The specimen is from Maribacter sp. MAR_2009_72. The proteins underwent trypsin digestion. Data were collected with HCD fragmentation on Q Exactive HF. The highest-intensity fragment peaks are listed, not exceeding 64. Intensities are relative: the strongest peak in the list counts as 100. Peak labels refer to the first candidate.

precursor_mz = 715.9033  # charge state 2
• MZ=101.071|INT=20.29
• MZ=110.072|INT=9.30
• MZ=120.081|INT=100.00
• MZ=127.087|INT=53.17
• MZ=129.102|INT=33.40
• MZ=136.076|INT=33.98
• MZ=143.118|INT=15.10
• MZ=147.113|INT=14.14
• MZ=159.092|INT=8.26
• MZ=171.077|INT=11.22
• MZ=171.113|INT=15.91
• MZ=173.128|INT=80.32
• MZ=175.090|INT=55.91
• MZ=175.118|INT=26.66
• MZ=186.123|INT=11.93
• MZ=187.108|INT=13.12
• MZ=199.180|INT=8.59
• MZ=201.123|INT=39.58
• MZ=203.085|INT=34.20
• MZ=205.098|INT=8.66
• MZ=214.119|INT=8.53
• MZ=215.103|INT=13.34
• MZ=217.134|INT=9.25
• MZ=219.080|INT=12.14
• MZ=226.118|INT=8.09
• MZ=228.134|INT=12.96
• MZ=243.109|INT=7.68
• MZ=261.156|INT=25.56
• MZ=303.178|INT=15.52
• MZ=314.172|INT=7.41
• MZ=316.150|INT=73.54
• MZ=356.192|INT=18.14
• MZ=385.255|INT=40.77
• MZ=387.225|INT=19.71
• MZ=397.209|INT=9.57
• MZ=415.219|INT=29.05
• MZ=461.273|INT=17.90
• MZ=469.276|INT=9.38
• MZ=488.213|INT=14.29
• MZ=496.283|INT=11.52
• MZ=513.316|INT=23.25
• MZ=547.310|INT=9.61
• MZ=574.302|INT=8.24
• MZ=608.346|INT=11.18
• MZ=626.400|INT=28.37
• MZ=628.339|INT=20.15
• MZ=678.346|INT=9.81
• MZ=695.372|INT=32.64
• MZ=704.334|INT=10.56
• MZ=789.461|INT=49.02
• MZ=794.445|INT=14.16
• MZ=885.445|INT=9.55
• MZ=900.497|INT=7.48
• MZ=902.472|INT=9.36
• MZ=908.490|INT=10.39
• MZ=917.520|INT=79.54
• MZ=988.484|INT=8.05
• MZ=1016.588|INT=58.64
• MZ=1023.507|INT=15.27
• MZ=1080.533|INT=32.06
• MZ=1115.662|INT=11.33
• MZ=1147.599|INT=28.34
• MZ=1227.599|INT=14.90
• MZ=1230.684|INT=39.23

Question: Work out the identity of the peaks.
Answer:
* 175.118 = y1+ +R
* 385.255 = y3+ +PL
* 513.316 = y4+ +Q
* 626.400 = y5+ +I
* 789.461 = y6+ +Y
* 917.520 = y7+ +Q
* 1016.588 = y8+ +V
* 1115.662 = y9+ +V
* 1230.684 = y10+ +D
* 201.123 = b2+ +TV
* 316.150 = b3+ +D
* 415.219 = b4+ +V
* 397.209 = b4-H2O+
* 173.128 = a2+
* 387.225 = a4+
* 187.108 = VD-CO internal
* 215.103 = VD internal
* 226.118 = QP internal
* 228.134 = VQ internal
* 314.172 = VDV internal
* 101.071 = imm(Q)
* 136.076 = imm(Y)

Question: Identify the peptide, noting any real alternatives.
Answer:
* TVDVVQYIQPLR (very likely)
* TVDVVQYLQPLR (long shot)
The sequence fits with Ile and with Leu.